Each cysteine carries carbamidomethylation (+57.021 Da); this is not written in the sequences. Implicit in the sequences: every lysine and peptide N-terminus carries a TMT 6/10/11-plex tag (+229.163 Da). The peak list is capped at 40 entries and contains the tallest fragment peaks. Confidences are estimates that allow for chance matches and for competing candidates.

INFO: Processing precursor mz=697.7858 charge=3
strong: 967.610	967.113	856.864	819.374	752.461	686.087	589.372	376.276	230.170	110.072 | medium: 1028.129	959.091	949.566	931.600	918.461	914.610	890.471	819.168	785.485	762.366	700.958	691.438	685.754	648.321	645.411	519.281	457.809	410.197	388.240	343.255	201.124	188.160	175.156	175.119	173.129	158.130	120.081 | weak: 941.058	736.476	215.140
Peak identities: 376.28 (y1); 691.44 (y4); 589.37 (y6 2+); 343.26 (b1); 914.61 (b4); 457.81 (b4 2+); 700.96 (b6 2+); 736.48 (b7 2+); 230.17 (tag ion)
Best hit: LVKDKEALMK, 0.99
PTMs: only the fixed ones | Monoisotopic mass: 2090.3309 Da | Bond coverage: 5 of 9 | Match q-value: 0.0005 | Source protein: Myb-binding protein 1A (Mybbp1a, Q7TPV4) | Residues: 147-156 | Organism: Mus musculus | Neutral mass: 2090.336 Da

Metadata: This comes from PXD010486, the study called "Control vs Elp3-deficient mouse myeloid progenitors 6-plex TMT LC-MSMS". Sample species: Mus musculus. Sample conditions: material: bone marrow myeloid progenitor cells (Lineage- Sca1- Kit+); genotypes mixed: control (Elp3 floxed) and Elp3-deficient (Elp3 floxed vav-iCre), 3 each. Enzyme: trypsin. Note that the instrument was Q Exactive.